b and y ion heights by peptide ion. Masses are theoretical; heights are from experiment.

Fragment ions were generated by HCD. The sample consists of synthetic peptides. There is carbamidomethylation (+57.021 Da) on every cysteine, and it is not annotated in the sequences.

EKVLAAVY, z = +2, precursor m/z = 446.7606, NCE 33
182.081 : 100 = y1+
258.145 : 11 = b2+
281.150 : 15 = y2+
357.213 : 12 = b3+
470.297 : 4 = b4+
541.334 : 6 = b5+
612.372 : 22 = b6+
711.440 : 5 = b7+

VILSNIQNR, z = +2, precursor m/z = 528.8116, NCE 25
175.119 : 1 = y1+
213.160 : 57 = b2+
289.162 : 4 = y2+
326.244 : 9 = b3+
413.276 : 2 = b4+
417.220 : 14 = y3+
422.735 : 20 = y7++
479.277 : 5 = y8++
527.319 : 2 = b5+
530.305 : 8 = y4+
640.403 : 2 = b6+
644.347 : 14 = y5+
731.379 : 49 = y6+
844.464 : 100 = y7+
957.548 : 3 = y8+

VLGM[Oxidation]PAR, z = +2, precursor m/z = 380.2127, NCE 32
175.119 : 25 = y1+
213.160 : 18 = b2+
245.626 : 4 = y4++
270.181 : 13 = b3+
330.679 : 4 = y6++
343.209 : 60 = y3+
490.244 : 9 = y4+
547.266 : 100 = y5+
660.350 : 22 = y6+

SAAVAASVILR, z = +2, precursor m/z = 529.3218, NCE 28
159.076 : 21 = b2+
175.119 : 5 = y1+
230.114 : 55 = b3+
288.203 : 4 = y2+
329.182 : 17 = b4+
400.219 : 11 = b5+
401.287 : 13 = y3+
414.769 : 2 = y8++
471.256 : 5 = b6+
500.355 : 18 = y4+
558.288 : 2 = b7+
587.388 : 42 = y5+
658.425 : 47 = y6+
729.462 : 100 = y7+
828.530 : 26 = y8+
899.567 : 17 = y9+

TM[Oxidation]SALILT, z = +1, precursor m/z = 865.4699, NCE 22
249.090 : 3 = b2+
336.122 : 2 = b3+
407.159 : 13 = b4+
459.318 : 2 = y4+
520.244 : 48 = b5+
617.387 : 3 = y6+
633.328 : 100 = b6+
746.412 : 55 = b7+

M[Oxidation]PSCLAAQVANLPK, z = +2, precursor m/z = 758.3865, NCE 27
147.113 : 6 = y1+
244.166 : 100 = y2+
245.095 : 40 = b2+
332.127 : 13 = b3+
357.250 : 17 = y3+
471.293 : 17 = y4+
492.158 : 12 = b4+
542.330 : 33 = y5+
592.826 : 1 = y11++
605.242 : 17 = b5+
636.342 : 4 = y12++
641.398 : 27 = y6+
676.279 : 13 = b6+
684.869 : 28 = y13++
747.316 : 9 = b7+
769.457 : 37 = y7+
840.494 : 73 = y8+
875.375 : 15 = b8+
911.531 : 91 = y9+
974.443 : 8 = b9+
1024.615 : 39 = y10+
1159.523 : 7 = b11+
1184.646 : 41 = y11+
1271.678 : 31 = y12+
1272.608 : 24 = b12+
1368.730 : 10 = y13+

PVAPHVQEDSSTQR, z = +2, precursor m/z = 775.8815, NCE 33
175.119 : 4 = y1+
197.128 : 19 = b2+
268.166 : 17 = b3+
365.218 : 2 = b4+
491.257 : 1 = y4+
502.277 : 7 = b5+
578.289 : 18 = y5+
593.776 : 42 = y10++
601.346 : 9 = b6+
642.302 : 100 = y11++
677.821 : 37 = y12++
693.316 : 5 = y6+
727.355 : 5 = y13++
729.404 : 2 = b7+
822.359 : 10 = y7+
950.417 : 36 = y8+
973.474 : 4 = b9+
1049.486 : 28 = y9+
1186.545 : 9 = y10+
1283.597 : 30 = y11+
1354.635 : 6 = y12+

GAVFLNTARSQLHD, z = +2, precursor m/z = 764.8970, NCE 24
228.134 : 17 = b3+
271.104 : 67 = y2+
651.333 : 50 = y11++
698.378 : 100 = b13++
700.868 : 17 = y12++
755.379 : 50 = y6+
1041.507 : 33 = y9+
1258.690 : 67 = b12+

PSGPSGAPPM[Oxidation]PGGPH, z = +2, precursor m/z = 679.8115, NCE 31
156.077 : 18 = y1+
185.092 : 8 = b2+
242.114 : 13 = b3+
253.130 : 13 = y2+
310.151 : 5 = y3+
403.187 : 11 = y8++
426.198 : 6 = b5+
464.225 : 34 = y5+
554.257 : 38 = b7+
559.258 : 6 = y12++
587.769 : 6 = y13++
611.261 : 4 = y6+
631.285 : 13 = y14++
651.310 : 3 = b8+
708.313 : 10 = y7+
805.366 : 100 = y8+
876.403 : 5 = y9+
895.398 : 6 = b10+
933.425 : 7 = y10+
1020.457 : 5 = y11+
1117.510 : 4 = y12+
1174.531 : 5 = y13+

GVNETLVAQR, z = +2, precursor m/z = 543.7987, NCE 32
157.097 : 45 = b2+
175.119 : 27 = y1+
271.140 : 31 = b3+
293.687 : 1 = y5++
303.178 : 19 = y2+
374.215 : 94 = y3+
400.183 : 9 = b4+
465.754 : 1 = y8++
473.283 : 100 = y4+
501.230 : 4 = b5+
586.367 : 78 = y5+
614.314 : 3 = b6+
687.415 : 94 = y6+
816.457 : 30 = y7+
912.479 : 5 = b9+
930.500 : 44 = y8+